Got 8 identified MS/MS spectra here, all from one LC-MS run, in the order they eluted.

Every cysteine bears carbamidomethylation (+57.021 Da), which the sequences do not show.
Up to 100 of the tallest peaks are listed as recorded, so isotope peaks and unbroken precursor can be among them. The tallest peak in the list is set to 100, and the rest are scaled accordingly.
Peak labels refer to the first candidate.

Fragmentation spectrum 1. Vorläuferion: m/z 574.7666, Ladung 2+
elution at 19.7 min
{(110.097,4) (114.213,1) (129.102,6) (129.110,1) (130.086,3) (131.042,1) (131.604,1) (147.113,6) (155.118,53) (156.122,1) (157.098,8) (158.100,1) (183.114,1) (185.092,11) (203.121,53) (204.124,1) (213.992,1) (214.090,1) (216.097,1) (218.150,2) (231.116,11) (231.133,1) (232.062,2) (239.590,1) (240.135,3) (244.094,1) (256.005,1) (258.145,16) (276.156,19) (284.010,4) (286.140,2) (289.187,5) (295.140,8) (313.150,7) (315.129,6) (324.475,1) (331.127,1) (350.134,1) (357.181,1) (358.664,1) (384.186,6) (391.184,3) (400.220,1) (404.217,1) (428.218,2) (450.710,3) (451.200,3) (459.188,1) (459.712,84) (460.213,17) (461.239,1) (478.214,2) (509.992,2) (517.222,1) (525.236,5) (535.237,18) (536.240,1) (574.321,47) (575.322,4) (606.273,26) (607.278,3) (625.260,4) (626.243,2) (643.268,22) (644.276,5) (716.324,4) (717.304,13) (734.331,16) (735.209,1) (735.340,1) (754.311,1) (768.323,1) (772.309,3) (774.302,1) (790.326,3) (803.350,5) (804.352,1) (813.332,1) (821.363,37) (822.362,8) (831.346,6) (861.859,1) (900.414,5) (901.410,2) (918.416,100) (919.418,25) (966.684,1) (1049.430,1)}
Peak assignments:
147.113 → y1
276.156 → y2
391.184 → y3
478.214 → y4
535.237 → y5
606.273 → y6
734.331 → y7
821.363 → y8
918.416 → y9
459.712 → y9(2+)
525.236 → y10(2+)
231.116 → b2
129.102 → y1-H2O
130.086 → y1-NH3
258.145 → y2-H2O
517.222 → y5-H2O
716.324 → y7-H2O
717.304 → y7-NH3
358.664 → y7-H2O(2+)
803.350 → y8-H2O
900.414 → y9-H2O
450.710 → y9-H2O(2+)
451.200 → y9-NH3(2+)
203.121 → a2
157.098 → internal PS-CO
185.092 → internal PS
216.097 → internal SQ
295.140 → internal PSQ-H2O
313.150 → internal PSQ
331.127 → internal AGSD
384.186 → internal PSQA
158.100 → internal PS-CO iso1
204.124 → a2 iso1
460.213 → y9(2+) iso1
536.240 → y5 iso1
607.278 → y6 iso1
735.340 → y7 iso1
804.352 → y8-H2O iso1
822.362 → y8 iso1
901.410 → y9-H2O iso1
919.418 → y9 iso1
ID: VMPSQAGSDEK (very strong, 99%)
Species: Homo sapiens

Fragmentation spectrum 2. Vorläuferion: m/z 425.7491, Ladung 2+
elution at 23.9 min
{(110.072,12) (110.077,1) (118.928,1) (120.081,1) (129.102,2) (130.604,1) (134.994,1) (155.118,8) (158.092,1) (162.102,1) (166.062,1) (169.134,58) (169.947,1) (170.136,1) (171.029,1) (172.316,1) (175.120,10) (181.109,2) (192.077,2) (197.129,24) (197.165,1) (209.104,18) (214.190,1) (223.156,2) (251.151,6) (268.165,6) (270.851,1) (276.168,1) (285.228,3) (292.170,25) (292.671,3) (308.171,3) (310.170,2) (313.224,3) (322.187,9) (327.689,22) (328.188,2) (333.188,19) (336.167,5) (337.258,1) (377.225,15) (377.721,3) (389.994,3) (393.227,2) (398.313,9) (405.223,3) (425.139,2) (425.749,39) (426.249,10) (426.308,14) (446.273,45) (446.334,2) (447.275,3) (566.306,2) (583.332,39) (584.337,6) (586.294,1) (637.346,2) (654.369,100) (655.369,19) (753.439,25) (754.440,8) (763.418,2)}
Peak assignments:
175.120 → y1
333.188 → y3
446.273 → y4
583.332 → y5
292.170 → y5(2+)
654.369 → y6
327.689 → y6(2+)
753.439 → y7
377.225 → y7(2+)
197.129 → b2
268.165 → b3
405.223 → b4
158.092 → y1-NH3
566.306 → y5-NH3
637.346 → y6-NH3
169.134 → a2
425.749 → precursor(2+)
181.109 → internal AH-CO
209.104 → internal AH
223.156 → internal HL-CO
251.151 → internal HL
308.171 → internal VAH
322.187 → internal AHL
393.227 → internal AHLA
110.072 → imm(H)
170.136 → a2 iso1
292.671 → y5(2+) iso1
328.188 → y6(2+) iso1
426.249 → precursor(2+) iso1
447.275 → y4 iso1
584.337 → y5 iso1
655.369 → y6 iso1
754.440 → y7 iso1
ID: PVAHLASR (very strong, 99%)
Species: Homo sapiens

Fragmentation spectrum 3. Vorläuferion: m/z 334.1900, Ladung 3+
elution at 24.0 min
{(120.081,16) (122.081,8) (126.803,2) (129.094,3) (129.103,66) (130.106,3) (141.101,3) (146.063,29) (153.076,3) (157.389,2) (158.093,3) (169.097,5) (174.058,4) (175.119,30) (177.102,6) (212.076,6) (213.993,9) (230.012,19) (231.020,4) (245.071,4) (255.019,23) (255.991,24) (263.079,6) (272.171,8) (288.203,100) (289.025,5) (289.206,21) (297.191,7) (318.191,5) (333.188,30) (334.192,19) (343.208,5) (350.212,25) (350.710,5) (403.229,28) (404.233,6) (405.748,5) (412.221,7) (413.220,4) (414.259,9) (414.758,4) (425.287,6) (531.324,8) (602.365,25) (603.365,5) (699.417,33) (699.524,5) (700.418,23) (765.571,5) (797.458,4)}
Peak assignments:
175.119 → y1
288.203 → y2
403.229 → y3
531.324 → y4
602.365 → y5
699.417 → y6
350.212 → y6(2+)
414.259 → y7(2+)
174.058 → b1
158.093 → y1-NH3
405.748 → y7-NH3(2+)
146.063 → a1
334.192 → precursor(3+)
141.101 → internal PA-CO
169.097 → internal PA
297.191 → internal KPA
412.221 → internal PAKD
425.287 → internal KPAK
289.206 → y2 iso1
350.710 → y6(2+) iso1
404.233 → y3 iso1
413.220 → internal PAKD iso1
414.758 → y7(2+) iso1
603.365 → y5 iso1
700.418 → y6 iso1
ID: (ac)-MKPAKDLR (strong, 90%)
Species: Homo sapiens

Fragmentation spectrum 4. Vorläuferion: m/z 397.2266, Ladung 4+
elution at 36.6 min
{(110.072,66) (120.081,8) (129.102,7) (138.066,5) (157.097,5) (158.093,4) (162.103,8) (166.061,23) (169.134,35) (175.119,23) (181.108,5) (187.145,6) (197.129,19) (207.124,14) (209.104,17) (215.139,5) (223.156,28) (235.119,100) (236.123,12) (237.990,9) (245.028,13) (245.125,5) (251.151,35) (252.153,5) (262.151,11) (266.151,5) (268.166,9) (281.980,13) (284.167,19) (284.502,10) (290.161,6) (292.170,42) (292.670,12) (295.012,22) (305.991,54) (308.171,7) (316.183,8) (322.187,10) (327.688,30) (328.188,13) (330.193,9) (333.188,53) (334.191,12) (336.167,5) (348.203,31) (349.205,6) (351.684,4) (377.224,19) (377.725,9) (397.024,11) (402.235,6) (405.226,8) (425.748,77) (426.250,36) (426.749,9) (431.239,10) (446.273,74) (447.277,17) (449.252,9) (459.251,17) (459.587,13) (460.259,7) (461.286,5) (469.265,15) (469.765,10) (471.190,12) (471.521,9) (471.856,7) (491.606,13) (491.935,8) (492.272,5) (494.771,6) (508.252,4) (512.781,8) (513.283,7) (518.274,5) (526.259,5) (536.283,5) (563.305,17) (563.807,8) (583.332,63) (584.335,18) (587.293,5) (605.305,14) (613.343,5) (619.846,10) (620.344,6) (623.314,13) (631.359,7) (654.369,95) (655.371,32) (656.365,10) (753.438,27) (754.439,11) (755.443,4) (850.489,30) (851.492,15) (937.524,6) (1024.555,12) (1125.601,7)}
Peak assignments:
175.119 → y1
262.151 → y2
333.188 → y3
446.273 → y4
583.332 → y5
292.170 → y5(2+)
654.369 → y6
327.688 → y6(2+)
753.438 → y7
377.224 → y7(2+)
850.489 → y8
425.748 → y8(2+)
284.167 → y8(3+)
937.524 → y9
469.265 → y9(2+)
1024.555 → y10
512.781 → y10(2+)
1125.601 → y11
563.305 → y11(2+)
619.846 → y12(2+)
459.251 → y13(3+)
491.606 → y14(3+)
348.203 → b3
461.286 → b4
158.093 → y1-NH3
245.125 → y2-NH3
330.193 → b3-H2O
631.359 → b6-H2O
316.183 → b6-H2O(2+)
169.134 → internal PV-CO
181.108 → internal AH-CO
187.145 → internal IT-CO
197.129 → internal PV
207.124 → internal PH-CO
209.104 → internal AH
215.139 → internal IT
223.156 → internal HI-CO
235.119 → internal PH
251.151 → internal HI
268.166 → internal PVA
308.171 → internal VAH
322.187 → internal AHL
405.226 → internal PVAH
449.252 → internal PHIT
536.283 → internal PHITS
623.314 → internal PHITSS
110.072 → imm(H)
236.123 → internal PH iso1
252.153 → internal HI iso1
284.502 → y8(3+) iso1
292.670 → y5(2+) iso1
328.188 → y6(2+) iso1
334.191 → y3 iso1
349.205 → b3 iso1
377.725 → y7(2+) iso1
426.250 → y8(2+) iso1
426.749 → y8(2+) iso2
447.277 → y4 iso1
459.587 → y13(3+) iso1
469.765 → y9(2+) iso1
513.283 → y10(2+) iso1
563.807 → y11(2+) iso1
584.335 → y5 iso1
620.344 → y12(2+) iso1
655.371 → y6 iso1
754.439 → y7 iso1
755.443 → y7 iso2
851.492 → y8 iso1
ID: LPHITSSPVAHLASR (very strong, 99%)
Species: Homo sapiens

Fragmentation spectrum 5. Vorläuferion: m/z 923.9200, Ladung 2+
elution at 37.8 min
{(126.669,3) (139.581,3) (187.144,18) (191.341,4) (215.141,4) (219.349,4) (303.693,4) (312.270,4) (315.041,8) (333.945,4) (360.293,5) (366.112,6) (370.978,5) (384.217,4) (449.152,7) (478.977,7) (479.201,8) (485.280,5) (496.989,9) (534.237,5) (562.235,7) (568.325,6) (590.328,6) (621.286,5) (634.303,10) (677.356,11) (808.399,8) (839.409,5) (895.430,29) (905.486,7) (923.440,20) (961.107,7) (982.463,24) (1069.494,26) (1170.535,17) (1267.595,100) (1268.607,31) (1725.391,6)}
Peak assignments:
590.328 → y5
677.356 → y6
808.399 → y7
895.430 → y8
982.463 → y9
1069.494 → y10
1170.535 → y11
1267.595 → y12
634.303 → y12(2+)
479.201 → b3
485.280 → y4-H2O
562.235 → b4-H2O
187.144 → internal LT-CO
215.141 → internal LT
1268.607 → y12 iso1
ID: (ac)-ICYTPTSSSMSSNLTR (very strong, 99%)
Species: Homo sapiens

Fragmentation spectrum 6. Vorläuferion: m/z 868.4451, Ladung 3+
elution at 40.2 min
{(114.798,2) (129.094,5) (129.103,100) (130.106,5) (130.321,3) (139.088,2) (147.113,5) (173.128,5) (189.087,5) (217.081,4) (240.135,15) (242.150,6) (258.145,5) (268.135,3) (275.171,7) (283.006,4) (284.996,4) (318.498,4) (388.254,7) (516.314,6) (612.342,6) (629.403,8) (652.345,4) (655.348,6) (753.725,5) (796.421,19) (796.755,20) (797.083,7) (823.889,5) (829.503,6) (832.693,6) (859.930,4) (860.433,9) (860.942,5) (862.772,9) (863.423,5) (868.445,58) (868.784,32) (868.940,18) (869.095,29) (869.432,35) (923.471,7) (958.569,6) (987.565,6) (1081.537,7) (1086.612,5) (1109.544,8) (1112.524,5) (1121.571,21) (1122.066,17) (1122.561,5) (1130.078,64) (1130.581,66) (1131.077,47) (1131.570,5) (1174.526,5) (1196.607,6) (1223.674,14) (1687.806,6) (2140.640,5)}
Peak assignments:
147.113 → y1
275.171 → y2
388.254 → y3
516.314 → y4
629.403 → y5
829.503 → y7
958.569 → y8
1086.612 → y9
1223.674 → y10
612.342 → y10(2+)
923.471 → y15(2+)
1081.537 → y18(2+)
1130.078 → y19(2+)
796.421 → y20(3+)
217.081 → b2
129.103 → y1-H2O
258.145 → y2-NH3
1121.571 → y19-NH3(2+)
189.087 → a2
862.772 → precursor-NH3(3+)
868.445 → precursor(3+)
242.150 → internal IQ
130.106 → y1-H2O iso1
796.755 → y20(3+) iso1
797.083 → y20(3+) iso2
868.784 → precursor(3+) iso1
1122.066 → y19-NH3(2+) iso1
1122.561 → y19-NH3(2+) iso2
1130.581 → y19(2+) iso1
1131.077 → y19(2+) iso2
1131.570 → y19(2+) iso3
ID: SEKPTTNSYLMQHQESIIQLQK (very strong, 99%)
Species: Homo sapiens

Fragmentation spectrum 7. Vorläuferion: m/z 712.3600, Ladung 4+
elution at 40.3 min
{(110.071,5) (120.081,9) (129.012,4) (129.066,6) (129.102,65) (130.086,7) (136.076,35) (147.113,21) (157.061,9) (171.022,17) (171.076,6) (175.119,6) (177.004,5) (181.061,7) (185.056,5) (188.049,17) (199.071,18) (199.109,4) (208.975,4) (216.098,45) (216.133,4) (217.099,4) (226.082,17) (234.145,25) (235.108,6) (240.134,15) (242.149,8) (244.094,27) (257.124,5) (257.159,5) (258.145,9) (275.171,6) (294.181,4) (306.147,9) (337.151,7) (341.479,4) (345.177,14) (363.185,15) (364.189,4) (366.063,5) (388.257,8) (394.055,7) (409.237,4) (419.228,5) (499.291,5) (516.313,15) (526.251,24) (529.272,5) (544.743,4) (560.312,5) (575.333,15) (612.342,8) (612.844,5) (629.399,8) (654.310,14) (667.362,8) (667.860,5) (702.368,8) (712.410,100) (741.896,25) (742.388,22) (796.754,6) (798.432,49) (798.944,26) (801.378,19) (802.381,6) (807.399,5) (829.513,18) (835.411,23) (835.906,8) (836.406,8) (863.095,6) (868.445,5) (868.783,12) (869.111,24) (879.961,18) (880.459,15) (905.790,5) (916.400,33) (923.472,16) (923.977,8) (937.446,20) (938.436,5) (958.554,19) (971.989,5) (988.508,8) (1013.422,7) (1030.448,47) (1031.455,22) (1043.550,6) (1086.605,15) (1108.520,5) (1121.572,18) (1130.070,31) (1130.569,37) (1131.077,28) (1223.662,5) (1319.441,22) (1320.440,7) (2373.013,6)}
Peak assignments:
147.113 → y1
275.171 → y2
388.257 → y3
516.313 → y4
629.399 → y5
829.513 → y7
958.554 → y8
1086.605 → y9
1223.662 → y10
612.342 → y10(2+)
741.896 → y12(2+)
798.432 → y13(2+)
879.961 → y14(2+)
923.472 → y15(2+)
1130.070 → y19(2+)
868.445 → y22(3+)
244.094 → b2
544.743 → b10(2+)
129.102 → y1-H2O
130.086 → y1-NH3
257.159 → y2-H2O
258.145 → y2-NH3
499.291 → y4-NH3
667.362 → y11-H2O(2+)
971.989 → y16-NH3(2+)
1121.572 → y19-NH3(2+)
226.082 → b2-H2O
216.098 → a2
345.177 → internal SEK
364.189 → internal SYL
110.071 → imm(H)
136.076 → imm(Y)
217.099 → a2 iso1
612.844 → y10(2+) iso1
667.860 → y11-H2O(2+) iso1
868.783 → y22(3+) iso1
869.111 → y22(3+) iso2
880.459 → y14(2+) iso1
923.977 → y15(2+) iso1
1130.569 → y19(2+) iso1
1131.077 → y19(2+) iso2
ID: NESEKPTTNSYLMQHQESIIQLQK (strong, 90%)
Species: Homo sapiens

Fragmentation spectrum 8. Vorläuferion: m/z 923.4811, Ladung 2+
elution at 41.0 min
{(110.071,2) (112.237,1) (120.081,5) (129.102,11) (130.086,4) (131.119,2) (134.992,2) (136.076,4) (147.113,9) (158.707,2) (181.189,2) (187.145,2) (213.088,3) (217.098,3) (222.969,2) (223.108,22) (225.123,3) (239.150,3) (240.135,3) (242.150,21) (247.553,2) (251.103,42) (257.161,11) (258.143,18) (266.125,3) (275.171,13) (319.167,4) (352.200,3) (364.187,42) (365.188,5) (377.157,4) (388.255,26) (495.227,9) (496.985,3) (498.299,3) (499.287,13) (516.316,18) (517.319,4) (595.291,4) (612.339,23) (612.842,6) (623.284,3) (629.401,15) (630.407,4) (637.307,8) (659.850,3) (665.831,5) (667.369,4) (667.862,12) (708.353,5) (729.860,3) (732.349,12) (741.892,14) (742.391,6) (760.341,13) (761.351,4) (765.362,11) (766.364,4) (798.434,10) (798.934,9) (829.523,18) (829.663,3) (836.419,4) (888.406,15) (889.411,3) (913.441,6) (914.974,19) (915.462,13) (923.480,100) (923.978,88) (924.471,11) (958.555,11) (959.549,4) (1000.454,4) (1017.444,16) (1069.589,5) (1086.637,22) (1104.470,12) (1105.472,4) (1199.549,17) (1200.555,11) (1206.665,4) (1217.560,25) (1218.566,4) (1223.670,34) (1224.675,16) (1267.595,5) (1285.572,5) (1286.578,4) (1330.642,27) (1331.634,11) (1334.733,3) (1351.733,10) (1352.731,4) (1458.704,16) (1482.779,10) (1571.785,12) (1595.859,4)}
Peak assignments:
147.113 → y1
275.171 → y2
388.255 → y3
516.316 → y4
629.401 → y5
829.523 → y7
958.555 → y8
1223.670 → y10
612.339 → y10(2+)
1351.733 → y11
1482.779 → y12
741.892 → y12(2+)
1595.859 → y13
798.434 → y13(2+)
251.103 → b2
364.187 → b3
495.227 → b4
623.284 → b5
760.341 → b6
888.406 → b7
1017.444 → b8
1104.470 → b9
1217.560 → b10
1330.642 → b11
665.831 → b11(2+)
1458.704 → b12
729.860 → b12(2+)
1571.785 → b13
129.102 → y1-H2O
130.086 → y1-NH3
257.161 → y2-H2O
258.143 → y2-NH3
499.287 → y4-NH3
1069.589 → y9-NH3
667.369 → y11-H2O(2+)
667.862 → y11-NH3(2+)
1199.549 → b10-H2O
223.108 → a2
595.291 → a5
732.349 → a6
914.974 → precursor-NH3(2+)
923.480 → precursor(2+)
242.150 → internal IQ
266.125 → internal QH
110.071 → imm(H)
136.076 → imm(Y)
365.188 → b3 iso1
517.319 → y4 iso1
612.842 → y10(2+) iso1
630.407 → y5 iso1
742.391 → y12(2+) iso1
761.351 → b6 iso1
798.934 → y13(2+) iso1
889.411 → b7 iso1
923.978 → precursor(2+) iso1
1105.472 → b9 iso1
1200.555 → b10-H2O iso1
1218.566 → b10 iso1
1224.675 → y10 iso1
1331.634 → b11 iso1
1352.731 → y11 iso1
ID: SYLMQHQESIIQLQK (very strong, 99%)
Species: Homo sapiens

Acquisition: Material from Homo sapiens was analysed. Fragmentation: HCD.